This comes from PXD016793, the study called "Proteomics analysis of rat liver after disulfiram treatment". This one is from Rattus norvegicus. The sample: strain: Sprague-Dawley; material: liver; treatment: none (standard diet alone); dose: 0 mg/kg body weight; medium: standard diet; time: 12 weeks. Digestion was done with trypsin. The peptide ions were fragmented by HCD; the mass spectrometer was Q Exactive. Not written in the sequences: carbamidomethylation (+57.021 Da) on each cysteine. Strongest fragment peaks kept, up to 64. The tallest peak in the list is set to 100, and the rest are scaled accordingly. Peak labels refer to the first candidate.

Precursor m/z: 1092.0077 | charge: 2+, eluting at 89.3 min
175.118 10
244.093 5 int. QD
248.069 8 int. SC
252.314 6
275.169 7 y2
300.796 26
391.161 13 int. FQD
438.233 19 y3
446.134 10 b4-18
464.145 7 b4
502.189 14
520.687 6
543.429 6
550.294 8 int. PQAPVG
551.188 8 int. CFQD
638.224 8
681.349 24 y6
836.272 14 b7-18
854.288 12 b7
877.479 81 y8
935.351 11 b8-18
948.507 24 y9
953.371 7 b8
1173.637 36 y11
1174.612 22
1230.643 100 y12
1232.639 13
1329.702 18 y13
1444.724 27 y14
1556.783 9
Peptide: ESSCFQDVGPQAPVGSVYQK
Est. probability: 0.99
Other candidates: nothing close
Precursor mass error: +0.3 ppm | Bonds covered: 10 of 19 | Source protein: Drebrin-like protein (Dbnl, Q9JHL4) | Organism: Rattus norvegicus | Order taken from the database: E1-C4, F5-Q6, P10-Q11, P13-V14, G15-V17, Q19-K20